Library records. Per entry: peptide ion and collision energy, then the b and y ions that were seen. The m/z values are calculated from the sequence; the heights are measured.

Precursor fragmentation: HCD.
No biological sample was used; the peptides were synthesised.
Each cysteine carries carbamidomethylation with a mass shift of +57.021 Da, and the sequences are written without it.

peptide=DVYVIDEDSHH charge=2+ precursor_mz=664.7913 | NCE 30
156.077 / 100 [y1]
215.103 / 420 [b2]
293.136 / 60 [y2]
378.166 / 829 [b3]
380.168 / 110 [y3]
426.678 / 70 [y7(2+)]
476.212 / 40 [y8(2+)]
477.234 / 220 [b4]
495.195 / 80 [y4]
557.744 / 160 [y9(2+)]
624.237 / 160 [y5]
739.264 / 529 [y6]
852.348 / 999 [y7]
951.417 / 360 [y8]
1114.480 / 200 [y9]

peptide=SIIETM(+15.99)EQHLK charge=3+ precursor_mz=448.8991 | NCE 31
147.113 / 460 [y1]
201.123 / 839 [b2]
260.197 / 400 [y2]
314.207 / 30 [b3]
397.256 / 430 [y3]
401.200 / 180 [y6(2+)]
451.724 / 889 [y7(2+)]
516.245 / 290 [y8(2+)]
525.314 / 250 [y4]
572.787 / 509 [y9(2+)]
654.357 / 529 [y5]
801.392 / 310 [y6]
902.440 / 999 [y7]
1031.483 / 390 [y8]

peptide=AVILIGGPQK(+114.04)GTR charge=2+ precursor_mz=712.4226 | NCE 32
171.113 / 150 [b2]
175.119 / 20 [y1]
276.167 / 10 [y2]
284.197 / 490 [b3]
333.188 / 40 [y3]
397.281 / 210 [b4]
400.722 / 50 [y6(2+)]
429.233 / 30 [y7(2+)]
457.744 / 50 [y8(2+)]
514.286 / 60 [y9(2+)]
570.828 / 20 [y10(2+)]
575.326 / 30 [y4]
627.370 / 20 [y11(2+)]
800.437 / 120 [y6]
857.459 / 240 [y7]
914.480 / 999 [y8]
1027.564 / 460 [y9]
1140.648 / 190 [y10]
1253.732 / 30 [y11]

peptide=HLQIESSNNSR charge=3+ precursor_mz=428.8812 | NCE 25
175.119 / 40 [y1]
190.108 / 20 [b3(2+)]
245.622 / 10 [y4(2+)]
246.650 / 30 [b4(2+)]
251.150 / 190 [b2]
262.151 / 80 [y2]
289.138 / 50 [y5(2+)]
311.171 / 50 [b5(2+)]
332.654 / 70 [y6(2+)]
354.687 / 40 [b6(2+)]
376.194 / 200 [y3]
379.209 / 649 [b3]
490.237 / 400 [y4]
492.293 / 839 [b4]
517.747 / 20 [y9(2+)]
577.269 / 350 [y5]
621.336 / 260 [b5]
664.301 / 999 [y6]
708.367 / 50 [b6]
793.344 / 100 [y7]
795.400 / 10 [b7]

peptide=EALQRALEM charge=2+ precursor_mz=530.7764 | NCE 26
150.058 / 999 [y1]
201.087 / 353 [b2]
279.101 / 411 [y2]
314.171 / 78 [b3]
391.730 / 59 [b7(2+)]
430.737 / 176 [y7(2+)]
442.230 / 118 [b4]
456.251 / 274 [b8(2+)]
598.331 / 215 [b5]
619.323 / 392 [y5]
669.368 / 313 [b6]
747.382 / 607 [y6]
782.452 / 979 [b7]
860.466 / 490 [y7]
911.495 / 627 [b8]

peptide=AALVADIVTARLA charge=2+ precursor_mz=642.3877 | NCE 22
143.081 / 60 [b2]
203.139 / 200 [y2]
256.166 / 689 [b3]
355.234 / 599 [b4]
359.240 / 220 [y3]
426.271 / 280 [b5]
430.277 / 260 [y4]
514.809 / 70 [y10(2+)]
531.325 / 549 [y5]
541.322 / 789 [b11(2+)]
571.351 / 150 [y11(2+)]
597.864 / 150 [b12(2+)]
630.393 / 779 [y6]
654.382 / 330 [b7]
743.477 / 230 [y7]
753.451 / 190 [b8]
854.498 / 70 [b9]
858.504 / 579 [y8]
925.535 / 20 [b10]
929.541 / 999 [y9]
1028.610 / 300 [y10]
1081.636 / 180 [b11]
1141.694 / 40 [y11]

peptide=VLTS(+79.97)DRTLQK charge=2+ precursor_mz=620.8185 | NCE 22
147.113 / 500 [y1]
213.160 / 649 [b2]
275.171 / 230 [y2]
314.207 / 110 [b3]
388.255 / 70 [y3]
464.218 / 110 [y7(2+)]
481.206 / 130 [b4]
489.303 / 140 [y4]
514.742 / 999 [y8(2+)]
547.766 / 230 [b9(2+)]
571.284 / 559 [y9(2+)]
596.233 / 250 [b5]
645.404 / 380 [y5]
752.334 / 180 [b6]
760.431 / 420 [y6]
927.430 / 200 [y7]
966.466 / 290 [b8]
1028.477 / 480 [y8]
1094.524 / 450 [b9]

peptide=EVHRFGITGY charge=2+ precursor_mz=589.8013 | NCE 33
182.081 / 999 [y1]
229.118 / 50 [b2]
239.103 / 629 [y2]
340.150 / 300 [y3]
363.688 / 200 [b6(2+)]
366.177 / 130 [b3]
420.230 / 130 [b7(2+)]
453.234 / 100 [y4]
470.754 / 100 [b8(2+)]
475.746 / 509 [y8(2+)]
499.264 / 100 [b9(2+)]
522.278 / 170 [b4]
525.280 / 60 [y9(2+)]
657.324 / 30 [y6]
669.347 / 40 [b5]
726.368 / 290 [b6]
813.425 / 300 [y7]
839.452 / 330 [b7]
940.500 / 60 [b8]
950.484 / 390 [y8]
997.521 / 120 [b9]
1049.553 / 20 [y9]

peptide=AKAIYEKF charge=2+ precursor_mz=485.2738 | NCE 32
166.086 / 839 [y1]
200.139 / 160 [b2]
271.176 / 220 [b3]
294.181 / 999 [y2]
384.261 / 410 [b4]
423.224 / 280 [y3]
547.324 / 330 [b5]
586.287 / 500 [y4]
676.366 / 549 [b6]
699.371 / 160 [y5]
770.408 / 460 [y6]
804.461 / 120 [b7]

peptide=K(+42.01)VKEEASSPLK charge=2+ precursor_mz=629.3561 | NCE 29
147.113 / 939 [y1]
270.181 / 200 [b2]
357.250 / 999 [y3]
494.769 / 360 [y9(2+)]
602.351 / 130 [y6]
731.393 / 240 [y7]
860.436 / 410 [y8]
901.463 / 619 [b8]
988.531 / 929 [y9]
1111.599 / 420 [b10]

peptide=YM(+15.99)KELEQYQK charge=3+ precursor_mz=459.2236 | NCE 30
147.113 / 999 [y1]
275.171 / 300 [y2]
311.106 / 240 [b2]
405.689 / 50 [b6(2+)]
438.235 / 959 [y3]
469.718 / 80 [b7(2+)]
533.282 / 360 [y8(2+)]
566.293 / 939 [y4]
568.244 / 310 [b4]
606.800 / 829 [y9(2+)]
615.279 / 60 [b9(2+)]
681.328 / 190 [b5]
695.336 / 470 [y5]
808.420 / 290 [y6]
810.370 / 70 [b6]
937.463 / 310 [y7]
938.429 / 280 [b7]